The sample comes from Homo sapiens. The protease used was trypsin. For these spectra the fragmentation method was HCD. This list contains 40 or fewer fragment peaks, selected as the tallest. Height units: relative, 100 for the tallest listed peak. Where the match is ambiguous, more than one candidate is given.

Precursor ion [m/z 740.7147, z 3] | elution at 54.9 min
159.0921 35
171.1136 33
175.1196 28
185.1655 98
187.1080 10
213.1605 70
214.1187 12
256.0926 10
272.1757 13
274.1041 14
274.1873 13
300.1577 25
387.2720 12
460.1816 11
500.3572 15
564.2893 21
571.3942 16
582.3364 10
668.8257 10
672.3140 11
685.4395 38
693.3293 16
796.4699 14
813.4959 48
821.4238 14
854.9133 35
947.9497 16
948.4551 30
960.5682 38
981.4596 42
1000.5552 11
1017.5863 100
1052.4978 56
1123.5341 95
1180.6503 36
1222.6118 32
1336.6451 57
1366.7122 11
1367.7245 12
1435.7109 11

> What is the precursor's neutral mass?
(m/z − 1.00728) × 3 = 2219.122 Da.

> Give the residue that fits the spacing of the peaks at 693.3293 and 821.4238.
Peak-to-peak difference 128.0945; matches lysine (K), residue mass 128.0950.

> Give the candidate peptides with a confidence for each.
LVIWGTDVNVAAC(cam)KENFQR
Confidence: confident, 99%

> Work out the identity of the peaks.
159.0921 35 immonium W
171.1136 33 internal VA
175.1196 28 y1
185.1655 98 a2
187.1080 10 unassigned
213.1605 70 b2
214.1187 12 internal VN
256.0926 10 internal GTD-H2O
272.1757 13 unassigned
274.1041 14 internal GTD
274.1873 13 unassigned
300.1577 25 unassigned
387.2720 12 unassigned
460.1816 11 internal WGTD
500.3572 15 unassigned
564.2893 21 y4
571.3942 16 unassigned
582.3364 10 unassigned
668.8257 10 y11++
672.3140 11 unassigned
685.4395 38 unassigned
693.3293 16 y5
796.4699 14 unassigned
813.4959 48 unassigned
821.4238 14 y6
854.9133 35 y15++
947.9497 16 y16++
948.4551 30 y16++ 13C
960.5682 38 unassigned
981.4596 42 y7
1000.5552 11 unassigned
1017.5863 100 unassigned
1052.4978 56 y8
1123.5341 95 y9
1180.6503 36 unassigned
1222.6118 32 y10
1336.6451 57 y11
1366.7122 11 unassigned
1367.7245 12 unassigned
1435.7109 11 y12

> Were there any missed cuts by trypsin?
1 (after K14).

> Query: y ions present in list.
y1, y4, y5, y6, y7, y8, y9, y10, y11, y12, y15 and y16.

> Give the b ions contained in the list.
b2.

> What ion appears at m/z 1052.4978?
The signal at m/z 1052.4978 corresponds to y8, namely the last 8 residues (ACKENFQR), charge 1+.